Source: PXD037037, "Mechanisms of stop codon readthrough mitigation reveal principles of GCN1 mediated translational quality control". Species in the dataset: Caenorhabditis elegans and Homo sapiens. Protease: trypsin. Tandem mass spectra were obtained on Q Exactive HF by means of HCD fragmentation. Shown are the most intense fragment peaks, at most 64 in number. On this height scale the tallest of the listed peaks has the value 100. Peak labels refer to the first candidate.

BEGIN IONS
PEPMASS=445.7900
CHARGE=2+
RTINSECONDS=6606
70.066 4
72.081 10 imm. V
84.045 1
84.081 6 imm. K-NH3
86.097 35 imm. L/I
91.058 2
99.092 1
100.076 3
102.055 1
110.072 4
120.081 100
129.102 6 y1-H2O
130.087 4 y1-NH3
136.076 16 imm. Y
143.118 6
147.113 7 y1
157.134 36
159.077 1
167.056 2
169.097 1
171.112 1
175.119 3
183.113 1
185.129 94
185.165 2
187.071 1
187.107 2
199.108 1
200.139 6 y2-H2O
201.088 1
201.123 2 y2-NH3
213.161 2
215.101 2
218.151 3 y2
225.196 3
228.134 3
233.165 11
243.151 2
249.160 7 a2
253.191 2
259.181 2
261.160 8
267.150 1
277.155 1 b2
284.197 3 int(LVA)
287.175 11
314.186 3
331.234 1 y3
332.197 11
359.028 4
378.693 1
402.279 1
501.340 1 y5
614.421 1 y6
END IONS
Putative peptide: YLLVALAK - almost certain, 99%
Molecular formula: C44H75N9O10
Precursor mass error: +2.0 ppm
Protein match: Condensin complex subunit 1 (dpy-28, Q9U2M1)
Protein positions: 1337-1344
Taxon: Caenorhabditis elegans
Order not shown by the fragments: Y1-L2, V4-A5